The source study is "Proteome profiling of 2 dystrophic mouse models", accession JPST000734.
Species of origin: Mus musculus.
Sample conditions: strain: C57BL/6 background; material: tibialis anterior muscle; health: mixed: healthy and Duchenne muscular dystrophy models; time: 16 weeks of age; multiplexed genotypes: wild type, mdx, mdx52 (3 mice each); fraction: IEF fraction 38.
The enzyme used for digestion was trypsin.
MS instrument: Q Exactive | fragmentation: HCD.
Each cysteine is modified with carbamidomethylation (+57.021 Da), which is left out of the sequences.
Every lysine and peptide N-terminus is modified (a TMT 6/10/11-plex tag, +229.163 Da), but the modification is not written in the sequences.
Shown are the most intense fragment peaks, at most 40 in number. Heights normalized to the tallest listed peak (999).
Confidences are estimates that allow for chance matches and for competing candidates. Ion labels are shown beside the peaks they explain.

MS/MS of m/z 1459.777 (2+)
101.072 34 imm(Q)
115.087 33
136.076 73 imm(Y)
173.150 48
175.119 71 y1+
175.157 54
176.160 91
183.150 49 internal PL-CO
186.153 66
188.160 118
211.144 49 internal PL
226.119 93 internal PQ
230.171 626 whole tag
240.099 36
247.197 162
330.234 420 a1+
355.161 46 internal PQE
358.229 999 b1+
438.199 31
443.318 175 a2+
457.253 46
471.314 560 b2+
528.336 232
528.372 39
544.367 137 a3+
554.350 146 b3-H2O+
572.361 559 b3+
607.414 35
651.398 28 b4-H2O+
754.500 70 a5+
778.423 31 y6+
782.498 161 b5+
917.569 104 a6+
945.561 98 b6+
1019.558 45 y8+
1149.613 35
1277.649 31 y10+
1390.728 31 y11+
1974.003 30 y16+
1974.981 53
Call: QLTPLYPQETQLEEQLYQQALR
P(correct): 90%
Mods: only the fixed ones
Molecular formula: C128[13C]4H209N32[15N]O41
Calculated mass: 2917.5388 Da
Bonds covered: 10 of 21
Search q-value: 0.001
Taxon: Mus musculus
Observed mass: 2917.539 Da
Order taken from the database: P4-L5, P7-Q11, Q15-L16, Y17-L21